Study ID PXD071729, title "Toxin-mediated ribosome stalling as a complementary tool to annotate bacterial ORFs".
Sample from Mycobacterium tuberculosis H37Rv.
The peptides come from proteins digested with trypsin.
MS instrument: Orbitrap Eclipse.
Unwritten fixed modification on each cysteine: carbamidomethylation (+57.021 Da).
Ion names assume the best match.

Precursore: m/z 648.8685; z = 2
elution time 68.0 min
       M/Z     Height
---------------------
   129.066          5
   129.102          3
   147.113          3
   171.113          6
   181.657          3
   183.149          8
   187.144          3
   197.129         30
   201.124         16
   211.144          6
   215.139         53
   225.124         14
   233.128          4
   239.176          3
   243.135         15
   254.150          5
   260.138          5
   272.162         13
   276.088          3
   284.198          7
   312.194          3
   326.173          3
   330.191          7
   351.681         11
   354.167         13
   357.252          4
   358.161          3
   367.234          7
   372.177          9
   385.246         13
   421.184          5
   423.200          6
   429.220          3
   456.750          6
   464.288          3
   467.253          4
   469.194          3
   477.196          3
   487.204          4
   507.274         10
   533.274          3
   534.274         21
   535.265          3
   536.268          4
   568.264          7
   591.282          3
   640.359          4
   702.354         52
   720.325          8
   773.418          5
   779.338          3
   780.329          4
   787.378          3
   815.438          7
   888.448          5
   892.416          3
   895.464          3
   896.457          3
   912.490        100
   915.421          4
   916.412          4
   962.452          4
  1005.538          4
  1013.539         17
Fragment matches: 702.354 (y(7)) | 351.681 (y(7)^2+) | 815.438 (y(8)) | 912.490 (y(9)) | 456.750 (y(9)^2+) | 1013.539 (y(10)) | 507.274 (y(10)^2+) | 171.113 (b(2)) | 284.198 (b(3)) | 385.246 (b(4)) | 895.464 (y(9)-17) | 367.234 (b(4)-18) | 464.288 (b(5)-18) | 357.252 (a(4)) | 640.359 (parent-17^2+) | 129.066 (internal AG) | 183.149 (internal PL-28) | 187.144 (internal IT-28) | 197.129 (internal IT-18) | 211.144 (internal PL) | 215.139 (internal IT) | 254.150 (internal GIT-18) | 272.162 (internal GIT) | 312.194 (internal ITP)
Top hit: LGITPLPNTAGSR (prob. 0.90)
Modifications: none
Formula: C56H97N17O18
Calculated mass: 1295.7197 Da
Bonds covered: 5 of 12
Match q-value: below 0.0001
Protein match: Thiazole synthase (thiG, P9WG73)
Location: 64-76
Observed mass: 1295.722 Da
Residues whose order the peaks leave open: L1-G2, P7-R13